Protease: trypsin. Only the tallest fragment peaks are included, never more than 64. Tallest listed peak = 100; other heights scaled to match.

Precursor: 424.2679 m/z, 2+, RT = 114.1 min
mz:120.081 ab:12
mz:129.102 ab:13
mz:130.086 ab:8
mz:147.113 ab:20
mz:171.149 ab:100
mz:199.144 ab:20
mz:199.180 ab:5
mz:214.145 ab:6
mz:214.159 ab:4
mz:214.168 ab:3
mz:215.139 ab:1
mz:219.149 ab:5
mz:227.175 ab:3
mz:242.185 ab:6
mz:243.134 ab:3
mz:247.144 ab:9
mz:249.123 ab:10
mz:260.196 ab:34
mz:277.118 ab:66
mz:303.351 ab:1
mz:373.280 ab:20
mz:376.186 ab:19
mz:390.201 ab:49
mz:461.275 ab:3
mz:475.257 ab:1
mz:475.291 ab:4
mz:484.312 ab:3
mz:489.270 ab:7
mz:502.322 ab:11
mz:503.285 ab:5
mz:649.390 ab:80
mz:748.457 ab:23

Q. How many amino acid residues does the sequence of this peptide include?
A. It contains 7 residues.

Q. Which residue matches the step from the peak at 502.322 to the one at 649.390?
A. The separation is 147.068, consistent with phenylalanine (F) at residue mass 147.068.

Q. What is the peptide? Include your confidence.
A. VVFEILK [near certain]

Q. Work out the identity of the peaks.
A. 120.081 imm. F, 129.102 y1-H2O, 130.086 y1-NH3, 147.113 y1, 171.149 a2, 199.144 b2, 199.180 internal IL-CO, 215.139 internal EI-CO, 219.149 internal VF-CO, 227.175 internal IL, 242.185 y2-H2O, 243.134 internal EI, 247.144 internal VF, 249.123 internal FE-CO, 260.196 y2, 277.118 internal FE, 373.280 y3, 376.186 internal VFE, 390.201 internal FEI, 475.257 b4, 484.312 y4-H2O, 489.270 internal VFEI, 502.322 y4, 503.285 internal FEIL, 649.390 y5, 748.457 y6

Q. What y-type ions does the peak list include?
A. y1, y2, y3, y4, y5 and y6.

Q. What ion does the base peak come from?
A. Assignment for m/z 171.149: a2, i.e. the first 2 residues (VV), charge 1+, minus CO.